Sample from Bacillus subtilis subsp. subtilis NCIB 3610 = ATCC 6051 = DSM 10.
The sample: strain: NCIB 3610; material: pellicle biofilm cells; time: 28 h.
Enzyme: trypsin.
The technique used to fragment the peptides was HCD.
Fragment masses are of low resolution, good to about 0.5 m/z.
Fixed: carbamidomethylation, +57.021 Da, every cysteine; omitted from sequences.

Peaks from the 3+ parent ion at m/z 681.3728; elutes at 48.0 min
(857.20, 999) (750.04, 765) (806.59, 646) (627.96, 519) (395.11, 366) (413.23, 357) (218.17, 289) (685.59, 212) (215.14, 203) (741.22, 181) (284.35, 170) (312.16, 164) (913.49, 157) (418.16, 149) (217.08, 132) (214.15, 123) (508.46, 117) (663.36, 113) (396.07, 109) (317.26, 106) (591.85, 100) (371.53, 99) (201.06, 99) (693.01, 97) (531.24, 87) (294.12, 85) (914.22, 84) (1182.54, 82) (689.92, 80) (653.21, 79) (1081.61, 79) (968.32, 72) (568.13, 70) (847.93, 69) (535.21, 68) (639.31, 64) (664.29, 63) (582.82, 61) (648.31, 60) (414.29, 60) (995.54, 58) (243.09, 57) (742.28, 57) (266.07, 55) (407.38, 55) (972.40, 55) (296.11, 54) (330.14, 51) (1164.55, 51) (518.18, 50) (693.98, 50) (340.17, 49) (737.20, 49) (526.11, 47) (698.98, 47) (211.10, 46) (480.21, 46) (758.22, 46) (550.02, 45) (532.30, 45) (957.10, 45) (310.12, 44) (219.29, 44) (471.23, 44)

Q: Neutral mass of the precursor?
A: The m/z less the proton mass (1.00728), all multiplied by 3, is 2041.097 Da.

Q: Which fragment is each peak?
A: 857.20: y15^2+, 750.04: y13^2+, 806.59: y14^2+, 627.96: y11^2+, 413.23: b4-18 or y11-18^3+, 218.17: y2, 685.59: y12^2+, 312.16: b3-18, 418.16: y4, 217.08: b2, 317.26: y3, 371.53: y7^2+, 201.06: y2-17, 531.24: y5, 330.14: b3, 957.10: y17^2+

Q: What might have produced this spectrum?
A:
  ESITIEDLRDEPIITVAK: confident

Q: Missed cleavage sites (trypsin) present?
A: 1, C-terminal to R9.

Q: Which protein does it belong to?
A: HTH-type transcriptional regulator AlsR (alsR, Q04778), residues 179 to 196.